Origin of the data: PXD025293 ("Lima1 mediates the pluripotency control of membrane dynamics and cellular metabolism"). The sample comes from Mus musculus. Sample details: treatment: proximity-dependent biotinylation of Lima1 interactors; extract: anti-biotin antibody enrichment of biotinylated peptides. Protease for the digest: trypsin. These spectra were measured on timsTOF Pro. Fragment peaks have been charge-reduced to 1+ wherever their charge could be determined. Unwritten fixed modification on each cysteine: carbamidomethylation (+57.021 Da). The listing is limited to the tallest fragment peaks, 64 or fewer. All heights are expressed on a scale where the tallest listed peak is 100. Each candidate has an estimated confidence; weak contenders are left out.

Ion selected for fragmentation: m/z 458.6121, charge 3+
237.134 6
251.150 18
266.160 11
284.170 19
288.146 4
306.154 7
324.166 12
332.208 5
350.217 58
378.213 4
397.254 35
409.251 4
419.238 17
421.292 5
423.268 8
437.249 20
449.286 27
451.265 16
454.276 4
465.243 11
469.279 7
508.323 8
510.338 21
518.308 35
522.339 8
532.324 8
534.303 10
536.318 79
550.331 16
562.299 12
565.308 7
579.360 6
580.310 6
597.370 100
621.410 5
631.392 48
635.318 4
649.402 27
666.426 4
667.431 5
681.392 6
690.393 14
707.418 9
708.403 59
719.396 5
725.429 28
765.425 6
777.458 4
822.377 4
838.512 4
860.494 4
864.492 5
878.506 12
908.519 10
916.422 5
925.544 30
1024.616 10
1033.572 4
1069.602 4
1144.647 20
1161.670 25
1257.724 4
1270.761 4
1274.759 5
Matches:
1. VLHVSLQSLLHK [0.99]
Modifications: none
Matched intensity: 79%
Taxon: Mus musculus
Measured neutral mass: 1372.814 Da
Residues the ladder does not order: H11-K12
Fragment ions: 237.134: internal HV, 251.150: internal LH, 266.160: y2-H2O, 284.170: y2, 306.154: internal HVS-H2O, 324.166: internal HVS, 332.208: b3-H2O, 350.217: b3, 397.254: y3, 421.292: a4, 437.249: internal LHVS, 449.286: b4, 451.265: internal SLLH, 508.323: a5, 510.338: y4, 518.308: b5-H2O, 536.318: b5, 579.360: y5-H2O, 597.370: y5, 621.410: a6, 631.392: b6-H2O, 649.402: b6, 707.418: y6-H2O, 708.403: y6-NH3, 725.429: y6, 777.458: b7, 838.512: y7, 864.492: b8, 908.519: y8-NH3, 925.544: y8, 1024.616: y9, 1144.647: y10-NH3, 1161.670: y10, 1257.724: y11-NH3, 1274.759: y11